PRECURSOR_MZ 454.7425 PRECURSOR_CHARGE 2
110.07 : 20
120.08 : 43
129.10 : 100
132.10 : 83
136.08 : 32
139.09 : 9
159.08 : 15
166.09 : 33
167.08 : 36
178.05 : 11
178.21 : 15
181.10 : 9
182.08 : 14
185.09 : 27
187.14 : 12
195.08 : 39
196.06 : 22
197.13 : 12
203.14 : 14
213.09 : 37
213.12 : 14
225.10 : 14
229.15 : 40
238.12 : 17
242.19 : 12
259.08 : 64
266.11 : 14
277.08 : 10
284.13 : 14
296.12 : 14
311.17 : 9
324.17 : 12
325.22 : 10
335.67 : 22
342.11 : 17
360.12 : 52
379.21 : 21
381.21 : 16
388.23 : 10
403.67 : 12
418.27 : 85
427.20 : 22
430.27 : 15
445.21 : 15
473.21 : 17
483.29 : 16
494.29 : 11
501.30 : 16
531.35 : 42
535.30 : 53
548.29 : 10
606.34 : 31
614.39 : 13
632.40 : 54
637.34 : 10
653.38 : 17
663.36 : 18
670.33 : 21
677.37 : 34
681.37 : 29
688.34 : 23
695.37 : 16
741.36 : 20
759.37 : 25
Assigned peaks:
| m/z | ion |
|---|---|
| 132.10 | y_1 |
| 203.14 | y_2 |
| 213.09 | b_2-CH4SO |
| 259.08 | b_2-H2O |
| 277.08 | b_2 |
| 360.12 | b_3-H2O |
| 381.21 | y_7-H2O++ |
| 418.27 | y_4 |
| 430.27 | internal-TLKS |
| 473.21 | b_4-H2O |
| 531.35 | y_5 |
| 614.39 | y_6-H2O |
| 632.40 | y_6 |
| 688.34 | b_6-H2O |
| 759.37 | b_7-H2O |
Potential peptides:
- EM(ox)TLKSAL	high
Modifications: oxidation on M2; Mass error: +2.2 ppm; Matched intensity: 35%; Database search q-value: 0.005; From protein: Proteasome subunit alpha type-4 (PSMA4, P25789); Location: 183-190; Taxon: Homo sapiens; Measured neutral mass: 907.470 Da
Further peaks fit a co-eluting peptide: ETAAGVGRF (2+, m/z 454.24): y_1 166.09, y_3 379.21, y_5 535.30, y_6 606.34, y_7 677.37

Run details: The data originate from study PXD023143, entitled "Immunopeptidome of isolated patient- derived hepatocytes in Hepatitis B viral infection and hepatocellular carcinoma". The sample derives from Homo sapiens. The workflow contained no protease digestion step. Acquired on Orbitrap Fusion Lumos with HCD.